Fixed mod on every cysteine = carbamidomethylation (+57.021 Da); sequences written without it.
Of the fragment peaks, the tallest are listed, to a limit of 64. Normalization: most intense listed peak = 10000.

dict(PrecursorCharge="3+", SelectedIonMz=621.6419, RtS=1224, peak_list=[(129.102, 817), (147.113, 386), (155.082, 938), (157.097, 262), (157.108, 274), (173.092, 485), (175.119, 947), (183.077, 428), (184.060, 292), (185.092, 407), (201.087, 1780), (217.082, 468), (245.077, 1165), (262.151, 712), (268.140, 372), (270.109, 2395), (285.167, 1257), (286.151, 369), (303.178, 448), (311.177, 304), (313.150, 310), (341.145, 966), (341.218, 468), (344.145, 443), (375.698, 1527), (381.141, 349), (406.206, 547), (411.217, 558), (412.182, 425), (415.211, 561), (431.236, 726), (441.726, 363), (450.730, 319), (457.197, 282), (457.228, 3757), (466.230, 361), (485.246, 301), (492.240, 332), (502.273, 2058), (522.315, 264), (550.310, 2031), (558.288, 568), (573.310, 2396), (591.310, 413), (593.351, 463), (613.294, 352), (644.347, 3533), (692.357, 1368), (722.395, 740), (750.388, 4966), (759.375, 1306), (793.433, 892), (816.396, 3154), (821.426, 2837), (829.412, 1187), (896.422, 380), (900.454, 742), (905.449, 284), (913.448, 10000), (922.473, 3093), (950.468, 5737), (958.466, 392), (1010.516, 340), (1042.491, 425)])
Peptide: RQPPAAEAEPGDAAAQQR
Confidence: 0.99
Elemental formula: C76H123N27O28
Calculated mass: 1861.9031 Da
Intensity explained: 81%
Cleavages seen: 14 of 17
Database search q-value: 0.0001
Source protein: Spectrin beta chain (SPTBN1, A0A671WI59)
Protein positions: 2130-2147
Stretches of unproven order: R1-Q2, P3-A5
Annotated peaks: y9 at 913.448 | b9 at 950.468 | b7 at 750.388 | y9^2+ at 457.228 | y6 at 644.347 | y8 at 816.396 | a9 at 922.473 | b8 at 821.426 | y5 at 573.310 | int PGD at 270.109 | y4 at 502.273 | b5 at 550.310 | int AE at 201.087 | b7^2+ at 375.698 | y7 at 759.375 | b2 at 285.167 | int PGDA at 341.145 | y1 at 175.119 | int PG at 155.082 | a8 at 793.433 | a7 at 722.395 | y3 at 431.236 | b8^2+ at 411.217 | int AE-CO at 173.092 | y2 at 303.178 | int AE-H2O at 183.077 | y10 at 1042.491 | int PGDAA at 412.182 | y9-NH3 at 896.422 | b2-NH3 at 268.140 | y2-NH3 at 286.151 | int PPAAE at 466.230 | b6^2+ at 311.177 | y4-NH3 at 485.246 | y1-H2O at 157.108 | a5 at 522.315

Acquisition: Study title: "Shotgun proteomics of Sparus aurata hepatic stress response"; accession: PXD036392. The sample material stems from Sparus aurata. Conditions of this sample: material: liver; trial: overcrowding; time: 54 days. Digestion: trypsin. Instrument for these spectra: Q Exactive.